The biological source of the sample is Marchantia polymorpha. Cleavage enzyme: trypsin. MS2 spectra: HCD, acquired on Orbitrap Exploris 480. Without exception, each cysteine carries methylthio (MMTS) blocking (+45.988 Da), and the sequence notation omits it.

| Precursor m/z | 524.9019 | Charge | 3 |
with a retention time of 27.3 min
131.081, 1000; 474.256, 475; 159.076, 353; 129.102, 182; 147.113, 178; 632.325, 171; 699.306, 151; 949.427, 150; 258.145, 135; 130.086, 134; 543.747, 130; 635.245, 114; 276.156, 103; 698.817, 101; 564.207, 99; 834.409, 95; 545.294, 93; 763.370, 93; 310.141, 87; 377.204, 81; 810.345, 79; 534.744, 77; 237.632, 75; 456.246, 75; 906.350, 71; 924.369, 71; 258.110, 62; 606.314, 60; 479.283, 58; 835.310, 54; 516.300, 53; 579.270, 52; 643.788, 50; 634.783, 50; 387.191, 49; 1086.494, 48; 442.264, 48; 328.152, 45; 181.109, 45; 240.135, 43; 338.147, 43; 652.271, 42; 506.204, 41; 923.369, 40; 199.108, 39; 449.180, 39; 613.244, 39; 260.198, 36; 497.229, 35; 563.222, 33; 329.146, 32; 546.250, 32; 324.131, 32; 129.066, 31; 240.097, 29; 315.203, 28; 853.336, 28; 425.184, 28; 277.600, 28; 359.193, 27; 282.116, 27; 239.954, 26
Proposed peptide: SAQEAHDAMSAPTEK
Est. probability: 0.99
Other possibilities: none found
Mods: none
Elemental formula: C63H101N19O26S
Error: -3.0 ppm
Cleavages seen: 13 of 14
Observed mass: 1571.684 Da
Order not fixed by the main ion series: S1-A2
Annotated peaks: y1-18 at 129.10, y1-17 at 130.09, a2 at 131.08, y1 at 147.11, b2 at 159.08, internal PT at 199.11, y4^2 at 237.63, internal QE-18 at 240.10, internal QE at 258.11, y2-18 at 258.15, y2 at 276.16, internal PTE-18 at 310.14, internal AHD at 324.13, internal PTE at 328.15, internal AQE at 329.15, internal EAH at 338.15, y3-18 at 359.19, y3 at 377.20, y4-18 at 456.25, y4 at 474.26, y10-18^2 at 534.74, y10^2 at 543.75, y5 at 545.29, y11^2 at 579.27, y6 at 632.33, y12-18^2 at 634.78, y12^2 at 643.79, y13-18^2 at 698.82, y13-17^2 at 699.31, y7 at 763.37, b8 at 810.35, y8 at 834.41, b9-18 at 923.37, y9 at 949.43, y10 at 1086.49